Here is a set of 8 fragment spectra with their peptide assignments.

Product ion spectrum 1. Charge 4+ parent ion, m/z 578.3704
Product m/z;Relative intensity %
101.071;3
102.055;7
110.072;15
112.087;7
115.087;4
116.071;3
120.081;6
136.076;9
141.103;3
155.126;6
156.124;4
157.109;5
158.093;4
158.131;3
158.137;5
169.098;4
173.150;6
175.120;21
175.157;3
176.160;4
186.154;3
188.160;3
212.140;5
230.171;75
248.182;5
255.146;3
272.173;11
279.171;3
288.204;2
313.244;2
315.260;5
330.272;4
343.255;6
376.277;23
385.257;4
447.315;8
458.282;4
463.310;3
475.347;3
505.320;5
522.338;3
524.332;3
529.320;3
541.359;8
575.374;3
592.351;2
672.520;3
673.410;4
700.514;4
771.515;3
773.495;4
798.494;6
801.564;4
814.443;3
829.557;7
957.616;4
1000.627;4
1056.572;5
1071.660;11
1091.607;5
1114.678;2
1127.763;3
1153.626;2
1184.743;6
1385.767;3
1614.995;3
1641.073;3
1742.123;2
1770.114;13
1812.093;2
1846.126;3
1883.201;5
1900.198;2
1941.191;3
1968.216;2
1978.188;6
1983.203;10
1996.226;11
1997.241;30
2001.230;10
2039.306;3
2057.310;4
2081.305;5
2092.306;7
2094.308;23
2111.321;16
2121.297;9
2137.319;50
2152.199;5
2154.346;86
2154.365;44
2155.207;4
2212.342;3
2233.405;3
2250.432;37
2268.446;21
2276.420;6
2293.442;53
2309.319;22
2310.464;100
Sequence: [+229.1629]-LK[+229.1629]EQNLVK[+229.1629]ELRPR, probability 0.90
Molecular formula: C95[13C]12H187N26[15N]3O26
Bond coverage: 11 of 12
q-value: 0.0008
Source protein: Protein HIRA (HIRA, P54198)
Organism: Homo sapiens
Assigned peaks:
imm(Q)	101.071
imm(E)	102.055
imm(R-NH3)	112.087
y_1-H2O	157.109
y_1-NH3	158.093
y_1	175.120
cleaved tag	230.171
y_2-NH3	255.146
y_2	272.173
a_1	315.260
b_1	343.255
y_4-NH3	524.332
y_4	541.359
a_2	672.520
b_2	700.514
a_3	801.564
b_3	829.557
b_4	957.616
b_5	1071.660
b_6	1184.743
b_8	1641.073
a_9	1742.123
b_9	1770.114
b_10	1883.201
y_12	1968.216
b_11	2039.306
precursor	2310.464

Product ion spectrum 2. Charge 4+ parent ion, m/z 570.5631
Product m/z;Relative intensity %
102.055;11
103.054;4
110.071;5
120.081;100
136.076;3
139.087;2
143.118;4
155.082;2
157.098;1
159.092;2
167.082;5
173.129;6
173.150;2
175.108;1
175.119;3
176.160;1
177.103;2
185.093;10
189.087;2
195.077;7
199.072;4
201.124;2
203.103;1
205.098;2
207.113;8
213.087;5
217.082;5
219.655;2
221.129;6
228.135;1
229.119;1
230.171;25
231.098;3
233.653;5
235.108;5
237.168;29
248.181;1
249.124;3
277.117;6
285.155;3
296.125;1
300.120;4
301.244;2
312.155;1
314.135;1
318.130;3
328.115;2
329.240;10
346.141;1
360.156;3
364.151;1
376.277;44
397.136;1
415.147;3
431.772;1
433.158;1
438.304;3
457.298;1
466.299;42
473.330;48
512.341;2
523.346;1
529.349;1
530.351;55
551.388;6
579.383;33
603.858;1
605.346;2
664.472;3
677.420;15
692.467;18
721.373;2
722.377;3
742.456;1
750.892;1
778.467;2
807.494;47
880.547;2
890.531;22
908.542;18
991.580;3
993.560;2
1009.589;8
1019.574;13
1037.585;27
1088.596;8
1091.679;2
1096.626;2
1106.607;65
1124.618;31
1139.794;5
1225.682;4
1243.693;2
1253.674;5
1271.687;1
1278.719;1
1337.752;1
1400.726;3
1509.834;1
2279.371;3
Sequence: [+229.1629]-VHILDTESFETTFGPK[+229.1629], probability 0.99
Molecular formula: C99[13C]8H165N21[15N]2O31
Bond coverage: 15 of 15
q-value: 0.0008
Source protein: Nucleolar GTP-binding protein 2 (GNL2, Q13823)
Organism: Homo sapiens
Assigned peaks:
imm(E)	102.055
imm(H)	110.071
imm(F)	120.081
int GP	155.082
int TT-CO	175.108
int FG-CO	177.103
int TT-H2O	185.093
int DT-CO	189.087
int DT-H2O	199.072
int LD-CO	201.124
int TT	203.103
int FG	205.098
int SF-CO	207.113
int TE-H2O	213.087
int DT	217.082
int TF-CO	221.129
int LD	229.119
cleaved tag	230.171
int TE	231.098
b_2^2	233.653
int SF	235.108
y_2^2	237.168
int TF	249.124
int FE	277.117
int TES-H2O	300.120
a_1	301.244
int TES	318.130
b_1	329.240
int ESF-H2O	346.141
int ESF	364.151
y_1	376.277
int DTES	433.158
a_2	438.304
b_2	466.299
y_2	473.330
y_3-H2O	512.341
y_3	530.351
a_3	551.388
b_3	579.383
a_4	664.472
y_4	677.420
b_4	692.467
y_5	778.467
b_5	807.494
a_6	880.547
b_6-H2O	890.531
b_6	908.542
a_7	1009.589
b_7-H2O	1019.574
b_7	1037.585
a_8	1096.626
b_8-H2O	1106.607
b_8	1124.618
a_9	1243.693
b_9-H2O	1253.674
b_9	1271.687
b_10	1400.726

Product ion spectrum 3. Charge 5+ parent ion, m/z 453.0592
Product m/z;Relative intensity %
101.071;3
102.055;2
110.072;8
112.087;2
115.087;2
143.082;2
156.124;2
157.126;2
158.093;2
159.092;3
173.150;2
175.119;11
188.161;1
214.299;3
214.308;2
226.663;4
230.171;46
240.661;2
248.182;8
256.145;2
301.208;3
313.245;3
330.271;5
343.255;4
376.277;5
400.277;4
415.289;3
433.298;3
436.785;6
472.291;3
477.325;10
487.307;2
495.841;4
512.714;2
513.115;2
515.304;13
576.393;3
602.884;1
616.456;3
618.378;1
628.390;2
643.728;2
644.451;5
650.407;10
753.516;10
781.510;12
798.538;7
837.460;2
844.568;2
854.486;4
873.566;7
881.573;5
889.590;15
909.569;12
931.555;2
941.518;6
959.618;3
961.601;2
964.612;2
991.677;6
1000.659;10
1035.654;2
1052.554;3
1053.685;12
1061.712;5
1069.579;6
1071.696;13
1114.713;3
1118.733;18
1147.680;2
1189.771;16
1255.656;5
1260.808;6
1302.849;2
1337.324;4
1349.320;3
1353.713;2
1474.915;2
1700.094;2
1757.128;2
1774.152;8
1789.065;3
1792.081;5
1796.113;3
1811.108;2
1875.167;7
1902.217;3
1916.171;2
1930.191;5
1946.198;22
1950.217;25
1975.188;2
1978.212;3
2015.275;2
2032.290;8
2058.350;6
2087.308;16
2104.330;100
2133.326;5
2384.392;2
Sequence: [+229.1629]-GK[+229.1629]HQPWQSPERPLSR, probability 0.90
Molecular formula: C95[13C]8H163N29[15N]2O26
Bond coverage: 10 of 14
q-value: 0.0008
Source protein: Zinc phosphodiesterase ELAC protein 2 (ELAC2, Q9BQ52)
Organism: Homo sapiens
Assigned peaks:
imm(Q)	101.071
imm(E)	102.055
imm(H)	110.072
imm(R-NH3)	112.087
y_1-NH3	158.093
imm(W)	159.092
y_1	175.119
cleaved tag	230.171
y_4	472.291
a_2	616.456
y_5	628.390
b_2	644.451
a_3	753.516
b_3	781.510
y_7-NH3	837.460
y_7	854.486
a_4	881.573
b_4	909.569
y_8	941.518
y_9-NH3	1052.554
y_9	1069.579
y_10	1255.656

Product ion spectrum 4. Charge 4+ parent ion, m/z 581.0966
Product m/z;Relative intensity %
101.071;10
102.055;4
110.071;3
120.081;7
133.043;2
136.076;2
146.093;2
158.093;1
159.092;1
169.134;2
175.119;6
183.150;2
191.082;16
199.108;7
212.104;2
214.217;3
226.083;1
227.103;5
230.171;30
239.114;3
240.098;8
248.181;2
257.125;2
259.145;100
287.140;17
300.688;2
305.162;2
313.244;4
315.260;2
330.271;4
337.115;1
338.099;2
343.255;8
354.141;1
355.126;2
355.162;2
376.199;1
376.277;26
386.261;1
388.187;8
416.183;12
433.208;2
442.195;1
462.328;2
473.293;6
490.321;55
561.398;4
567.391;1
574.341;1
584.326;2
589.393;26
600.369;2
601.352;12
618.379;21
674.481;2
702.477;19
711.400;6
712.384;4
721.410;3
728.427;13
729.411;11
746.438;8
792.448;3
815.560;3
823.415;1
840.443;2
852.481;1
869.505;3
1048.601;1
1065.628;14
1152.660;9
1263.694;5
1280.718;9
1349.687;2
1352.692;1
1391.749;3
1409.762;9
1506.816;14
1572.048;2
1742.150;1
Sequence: [+229.1629]-LFVLLPEQSPVSYSK[+229.1629]R, probability 0.99
Molecular formula: C103[13C]8H179N23[15N]2O28
Bond coverage: 11 of 15
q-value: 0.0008
Source protein: Ubiquitin carboxyl-terminal hydrolase 47 (USP47, Q96K76)
Organism: Homo sapiens
Assigned peaks:
imm(Q)	101.071
imm(E)	102.055
imm(F)	120.081
imm(Y)	136.076
y_1-NH3	158.093
y_1	175.119
cleaved tag	230.171
a_1	315.260
b_1	343.255
int PEQ	355.162
int PEQS	442.195
a_2	462.328
b_2	490.321
a_3	561.398
b_3	589.393
a_4	674.481
b_4	702.477
b_5	815.560
y_5-NH3	852.481
y_5	869.505
y_7-NH3	1048.601
y_7	1065.628
y_8	1152.660
y_9-NH3	1263.694
y_9	1280.718
y_10-H2O	1391.749
y_10	1409.762
y_11	1506.816

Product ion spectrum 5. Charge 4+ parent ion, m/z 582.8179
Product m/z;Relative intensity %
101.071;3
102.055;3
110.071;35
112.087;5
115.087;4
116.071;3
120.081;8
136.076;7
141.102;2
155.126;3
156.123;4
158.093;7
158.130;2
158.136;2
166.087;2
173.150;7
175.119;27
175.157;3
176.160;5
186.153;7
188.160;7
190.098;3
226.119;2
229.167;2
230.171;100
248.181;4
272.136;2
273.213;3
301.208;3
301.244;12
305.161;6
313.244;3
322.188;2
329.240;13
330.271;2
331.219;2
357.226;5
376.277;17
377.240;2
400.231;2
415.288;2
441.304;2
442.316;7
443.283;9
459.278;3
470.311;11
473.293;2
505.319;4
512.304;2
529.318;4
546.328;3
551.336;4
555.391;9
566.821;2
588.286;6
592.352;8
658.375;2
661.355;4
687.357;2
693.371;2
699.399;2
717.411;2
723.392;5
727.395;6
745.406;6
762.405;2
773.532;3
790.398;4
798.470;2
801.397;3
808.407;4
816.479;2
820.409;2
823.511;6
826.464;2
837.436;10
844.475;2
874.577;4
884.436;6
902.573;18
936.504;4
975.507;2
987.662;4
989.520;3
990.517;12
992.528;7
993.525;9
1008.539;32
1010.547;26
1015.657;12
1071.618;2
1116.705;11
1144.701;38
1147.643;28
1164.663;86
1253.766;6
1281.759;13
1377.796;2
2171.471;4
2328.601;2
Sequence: [+229.1629]-SVK[+229.1629]EIEHVM[+15.9949]NVGNQNR, probability 0.98
Molecular formula: C92[13C]8H168N28[15N]2O31S
Bond coverage: 9 of 15
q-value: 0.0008
Source protein: Kinesin-like protein KIF3B (KIF3B, O15066)
Organism: Homo sapiens
Assigned peaks:
imm(Q)	101.071
imm(E)	102.055
imm(H)	110.071
imm(R-NH3)	112.087
y_1-NH3	158.093
y_1	175.119
cleaved tag	230.171
y_2-NH3	272.136
precursor-CH4SO^4	566.821
y_5	588.286
y_6	687.357
b_3	773.532
y_7	801.397
a_4	874.577
y_8-CH4SO	884.436
b_4	902.573
a_5	987.662
b_5	1015.657
a_6	1116.705
b_6	1144.701
a_7	1253.766
b_7	1281.759

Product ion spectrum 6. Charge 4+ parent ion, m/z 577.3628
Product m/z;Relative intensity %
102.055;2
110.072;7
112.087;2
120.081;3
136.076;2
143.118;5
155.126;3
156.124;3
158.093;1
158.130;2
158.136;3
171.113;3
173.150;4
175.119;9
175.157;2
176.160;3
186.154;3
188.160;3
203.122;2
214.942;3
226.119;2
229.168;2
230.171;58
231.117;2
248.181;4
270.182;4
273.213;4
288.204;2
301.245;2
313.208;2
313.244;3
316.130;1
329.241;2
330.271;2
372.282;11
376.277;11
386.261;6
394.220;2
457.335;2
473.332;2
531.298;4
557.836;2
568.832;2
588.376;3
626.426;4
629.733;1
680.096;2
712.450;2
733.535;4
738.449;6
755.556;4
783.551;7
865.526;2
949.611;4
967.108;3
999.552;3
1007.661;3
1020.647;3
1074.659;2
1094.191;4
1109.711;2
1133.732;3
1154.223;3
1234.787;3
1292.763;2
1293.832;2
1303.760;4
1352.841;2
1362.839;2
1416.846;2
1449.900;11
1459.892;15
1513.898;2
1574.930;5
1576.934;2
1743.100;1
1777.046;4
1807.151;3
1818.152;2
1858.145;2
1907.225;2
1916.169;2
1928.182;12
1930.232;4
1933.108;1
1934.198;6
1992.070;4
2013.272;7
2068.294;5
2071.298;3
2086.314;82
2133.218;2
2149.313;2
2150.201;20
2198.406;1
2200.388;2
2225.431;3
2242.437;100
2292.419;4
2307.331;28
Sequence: [+229.1629]-M[+15.9949]IK[+229.1629]PQTLASEK[+229.1629]K[+229.1629], probability 0.90
Molecular formula: C92[13C]16H188N20[15N]4O27S
Bond coverage: 9 of 11
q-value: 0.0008
Source protein: Peroxiredoxin-like 2A (PRXL2A, Q9BRX8)
Organism: Homo sapiens
Assigned peaks:
imm(E)	102.055
cleaved tag	230.171
y_1	376.277
y_2	733.535
b_3-CH4SO	783.551
y_4	949.611
y_5	1020.647
b_6-CH4SO	1109.711
y_6	1133.732
y_7	1234.787
b_8-CH4SO	1293.832
y_8	1362.839
y_9	1459.892
y_11	1930.232

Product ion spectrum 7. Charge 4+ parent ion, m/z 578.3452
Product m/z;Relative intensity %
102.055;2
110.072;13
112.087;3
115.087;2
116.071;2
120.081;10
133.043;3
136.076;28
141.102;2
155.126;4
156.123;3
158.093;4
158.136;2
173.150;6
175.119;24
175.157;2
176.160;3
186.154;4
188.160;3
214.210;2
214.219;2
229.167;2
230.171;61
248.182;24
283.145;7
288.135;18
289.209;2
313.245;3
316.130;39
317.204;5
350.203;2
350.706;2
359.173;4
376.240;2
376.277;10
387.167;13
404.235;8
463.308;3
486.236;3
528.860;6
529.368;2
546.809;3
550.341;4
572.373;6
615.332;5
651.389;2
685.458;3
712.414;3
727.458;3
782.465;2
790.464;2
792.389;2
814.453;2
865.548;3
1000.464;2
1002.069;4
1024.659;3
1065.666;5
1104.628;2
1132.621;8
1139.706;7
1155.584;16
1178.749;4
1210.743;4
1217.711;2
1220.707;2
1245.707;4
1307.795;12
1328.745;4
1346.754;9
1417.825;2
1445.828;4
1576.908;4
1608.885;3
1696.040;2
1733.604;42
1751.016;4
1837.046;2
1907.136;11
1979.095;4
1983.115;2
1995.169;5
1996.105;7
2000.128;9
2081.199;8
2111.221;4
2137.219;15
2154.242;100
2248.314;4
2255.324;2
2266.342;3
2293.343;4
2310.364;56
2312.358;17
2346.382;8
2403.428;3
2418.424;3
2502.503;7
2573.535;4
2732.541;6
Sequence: [+229.1629]-SSPNC[+57.0215]K[+229.1629]LTVYLGK[+229.1629]R, probability 0.99
Molecular formula: C94[13C]12H179N24[15N]3O27S
Bond coverage: 9 of 13
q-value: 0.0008
Source protein: Beta-arrestin-2 (ARRB2, P32121)
Organism: Homo sapiens
Assigned peaks:
imm(R-NH3)	112.087
imm(C(cam))	133.043
imm(Y)	136.076
y_1-NH3	158.093
y_1	175.119
cleaved tag	230.171
a_1	289.209
b_1	317.204
a_2	376.240
b_2	404.235
y_3-NH3	572.373
b_4	615.332
y_4-NH3	685.458
y_5	865.548
y_7	1065.666
a_6	1104.628
b_6	1132.621
y_8	1178.749
a_7	1217.711
b_7	1245.707
b_8-H2O	1328.745
b_8	1346.754
a_9	1417.825
b_9	1445.828
b_10	1608.885
y_10	1696.040
y_12	1907.136
precursor	2310.364

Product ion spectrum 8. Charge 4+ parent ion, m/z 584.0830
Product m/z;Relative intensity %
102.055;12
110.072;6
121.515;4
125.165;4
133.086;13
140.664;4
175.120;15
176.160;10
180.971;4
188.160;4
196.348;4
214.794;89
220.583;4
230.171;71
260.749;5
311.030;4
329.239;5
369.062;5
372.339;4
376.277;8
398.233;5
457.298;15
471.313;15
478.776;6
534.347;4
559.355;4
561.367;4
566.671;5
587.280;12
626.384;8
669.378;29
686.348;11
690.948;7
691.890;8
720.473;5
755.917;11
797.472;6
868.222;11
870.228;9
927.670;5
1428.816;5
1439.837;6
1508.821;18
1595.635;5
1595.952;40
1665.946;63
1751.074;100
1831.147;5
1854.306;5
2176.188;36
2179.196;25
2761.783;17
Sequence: [+229.1629]-INPDEREEMK[+229.1629]VSAK[+229.1629], probability 0.90
Molecular formula: C92[13C]12H176N23[15N]3O31S
Bond coverage: 4 of 13
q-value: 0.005
Source protein: Glutamate--cysteine ligase regulatory subunit (GCLM, P48507)
Organism: Homo sapiens
Assigned peaks:
imm(E)	102.055
cleaved tag	230.171
y_1	376.277
b_2	457.298
y_3	534.347
b_4	669.378

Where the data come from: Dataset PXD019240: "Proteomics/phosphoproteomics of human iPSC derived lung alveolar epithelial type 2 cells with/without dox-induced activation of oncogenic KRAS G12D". Taxon: Homo sapiens. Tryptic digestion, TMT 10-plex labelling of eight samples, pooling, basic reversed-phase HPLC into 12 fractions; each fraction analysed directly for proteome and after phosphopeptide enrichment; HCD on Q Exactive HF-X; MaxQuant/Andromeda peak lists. Proteolytic enzyme: trypsin. Instrument = Q Exactive HF-X. Fragment m/z values are singly charged equivalents where a charge could be assigned, and as recorded otherwise.